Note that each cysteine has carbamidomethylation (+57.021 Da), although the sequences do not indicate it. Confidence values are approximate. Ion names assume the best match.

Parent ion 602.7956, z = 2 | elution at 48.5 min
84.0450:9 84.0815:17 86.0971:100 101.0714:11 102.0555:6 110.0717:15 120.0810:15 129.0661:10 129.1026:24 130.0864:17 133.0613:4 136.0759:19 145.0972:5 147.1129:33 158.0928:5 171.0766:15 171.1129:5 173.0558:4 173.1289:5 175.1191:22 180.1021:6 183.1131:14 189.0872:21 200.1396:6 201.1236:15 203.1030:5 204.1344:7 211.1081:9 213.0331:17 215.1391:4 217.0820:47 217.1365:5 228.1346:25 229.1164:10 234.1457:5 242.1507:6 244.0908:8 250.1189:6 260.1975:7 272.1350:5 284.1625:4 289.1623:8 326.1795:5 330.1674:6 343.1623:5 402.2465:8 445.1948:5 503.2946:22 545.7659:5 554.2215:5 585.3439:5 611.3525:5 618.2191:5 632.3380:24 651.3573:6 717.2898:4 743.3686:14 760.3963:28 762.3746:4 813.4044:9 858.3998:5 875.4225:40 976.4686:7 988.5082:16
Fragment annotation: 84.0450 [E-H2O immonium], 86.0971 [L/I immonium], 101.0714 [Q immonium], 102.0555 [E immonium], 158.0928 [y1-NH3+], 175.1191 [y1+], 189.0872 [a2+], 200.1396 [int LN-CO], 201.1236 [int DL-CO], 215.1391 [int TL], 217.0820 [b2+], 228.1346 [int LN], 229.1164 [int DL], 272.1350 [y2-NH3+], 289.1623 [y2+], 330.1674 [b3+], 402.2465 [y3+], 445.1948 [b4+], 503.2946 [y4+], 632.3380 [y5+], 743.3686 [y6-NH3+], 760.3963 [y6+], 858.3998 [y7-NH3+], 875.4225 [y7+], 988.5082 [y8+]
Best candidate: TDLDQETLNR
Assignment confidence: secure, 99%
Modified residues: none
Chemical formula: C48H81N15O21
Calculated mass: 1203.5731 Da
Precursor error: +2.9 ppm
Explained intensity: 57%
Protein: Intermediate filament protein ifa-1 (ifa-1, P90901)
Position in protein: 219-228

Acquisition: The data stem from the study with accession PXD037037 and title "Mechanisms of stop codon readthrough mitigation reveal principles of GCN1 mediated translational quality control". The study covers Caenorhabditis elegans and Homo sapiens. Digestion: trypsin. Spectra were acquired by HCD fragmentation; the instrument was Q Exactive HF.